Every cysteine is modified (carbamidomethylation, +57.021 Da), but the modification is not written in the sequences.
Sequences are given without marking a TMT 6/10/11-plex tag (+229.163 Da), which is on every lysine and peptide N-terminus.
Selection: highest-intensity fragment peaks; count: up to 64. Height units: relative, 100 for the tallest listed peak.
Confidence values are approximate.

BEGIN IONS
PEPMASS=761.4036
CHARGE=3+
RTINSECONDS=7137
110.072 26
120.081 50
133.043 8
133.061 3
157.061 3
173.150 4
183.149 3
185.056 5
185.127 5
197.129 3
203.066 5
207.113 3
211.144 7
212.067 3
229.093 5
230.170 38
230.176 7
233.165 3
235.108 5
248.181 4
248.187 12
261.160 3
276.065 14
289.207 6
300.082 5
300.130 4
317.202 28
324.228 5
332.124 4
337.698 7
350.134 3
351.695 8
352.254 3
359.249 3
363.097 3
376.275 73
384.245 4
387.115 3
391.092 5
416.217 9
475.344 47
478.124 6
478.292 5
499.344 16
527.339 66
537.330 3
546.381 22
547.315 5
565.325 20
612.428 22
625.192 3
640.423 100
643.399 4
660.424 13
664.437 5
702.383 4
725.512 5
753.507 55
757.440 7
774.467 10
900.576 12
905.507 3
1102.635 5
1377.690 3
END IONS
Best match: SPLIIFSDCDMNNAVK (high)
Modifications: only the fixed ones
Molecular formula: C94[13C]8H166N22[15N]2O30S2
Error: +1.6 ppm
Share of listed intensity explained: 82%
Precursor neutral mass: 2281.189 Da
Matched peaks:
640.423	b4
376.275	y1
527.339	b3
753.507	b5
120.081	immonium F
475.344	y2
230.170	whole tag
317.202	b1
546.381	y3
612.428	a4
499.344	a3
276.065	internal DC
660.424	y4
900.576	b6
774.467	y5
133.043	immonium C(cam)
211.144	internal PL
757.440	y5-NH3
289.207	a1
478.124	internal SDCD
725.512	a5
324.228	internal PLI
185.056	internal SD-H2O
229.093	internal NN
1102.635	b8
391.092	internal DCD
235.108	internal FS
203.066	internal SD
300.130	internal NNA
643.399	y4-NH3
332.124	internal FSD-H2O
363.097	internal SDC
1377.690	b10
261.160	internal IF
233.165	internal IF-CO
207.113	internal FS-CO
905.507	y6
350.134	internal FSD
359.249	y1-NH3
183.149	internal PL-CO

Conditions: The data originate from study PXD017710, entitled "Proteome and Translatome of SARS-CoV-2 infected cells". Source species: Homo sapiens. Experimental condition: run type: fraction series; material: cells; fraction: 6. enzyme=trypsin. Acquisition: HCD on Q Exactive HF.